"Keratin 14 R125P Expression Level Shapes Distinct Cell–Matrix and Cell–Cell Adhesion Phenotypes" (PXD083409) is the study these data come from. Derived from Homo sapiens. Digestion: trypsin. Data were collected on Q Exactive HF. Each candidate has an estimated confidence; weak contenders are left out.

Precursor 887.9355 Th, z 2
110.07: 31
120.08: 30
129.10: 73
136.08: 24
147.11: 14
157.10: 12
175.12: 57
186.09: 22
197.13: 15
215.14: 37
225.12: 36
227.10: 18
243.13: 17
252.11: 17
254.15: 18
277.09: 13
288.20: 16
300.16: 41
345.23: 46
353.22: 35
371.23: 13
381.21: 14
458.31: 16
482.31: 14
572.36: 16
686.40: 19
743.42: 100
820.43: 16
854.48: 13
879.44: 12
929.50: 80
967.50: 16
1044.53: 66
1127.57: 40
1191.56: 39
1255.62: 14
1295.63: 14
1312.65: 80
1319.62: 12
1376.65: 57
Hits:
  ELGVGQM(ox)DWGNNLGLR | firm
Formula: C75H119N23O25S
Theoretical neutral mass: 1773.8468 Da
Explained intensity: 74%
Bond coverage: 14 of 15
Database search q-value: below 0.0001
Precursor neutral mass: 1773.856 Da
Stretches of unproven order: E1-L2
Annotated peaks: 129.10: internal GV-28, 157.10: internal GV, 175.12: y1, 186.09: internal GQ, 215.14: a2, 225.12: b2-18, 243.13: b2, 288.20: y2, 300.16: b3, 345.23: y3, 381.21: b4-18, 458.31: y4, 572.36: y5, 686.40: y6, 743.42: y7, 929.50: y8, 1044.53: y9, 1127.57: y10-64, 1191.56: y10, 1255.62: y11-64, 1312.65: y12-64, 1319.62: y11, 1376.65: y12